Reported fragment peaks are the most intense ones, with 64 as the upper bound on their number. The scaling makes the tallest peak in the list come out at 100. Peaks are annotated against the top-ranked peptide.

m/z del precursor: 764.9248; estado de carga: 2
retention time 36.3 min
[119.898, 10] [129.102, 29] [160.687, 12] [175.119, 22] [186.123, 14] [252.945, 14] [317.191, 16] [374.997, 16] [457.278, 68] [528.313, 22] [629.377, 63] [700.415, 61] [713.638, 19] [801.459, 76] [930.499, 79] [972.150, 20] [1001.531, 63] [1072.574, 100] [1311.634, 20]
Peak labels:
175.119,y1
317.191,y3
629.377,y7
700.415,y8
801.459,y9
930.499,y10
1001.531,y11
1072.574,y12
186.123,b2
457.278,b5
528.313,b6
Proposed sequence: KGTGIAAQ(+0.98)TAGIAAAAR
Assignment confidence: high
Could also be: none found
Modified residues: deamidation on Q8; Elemental formula: C64H113N21O22; Bond coverage: 9 of 16; Protein match: Small ribosomal subunit protein uS11m (MRPS11, P82912); Observed mass: 1527.835 Da; Residues the ladder does not order: K1-G2, T3-I5, G11-A14

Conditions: Organism: Homo sapiens. Protease: trypsin. MS/MS fragmentation: HCD.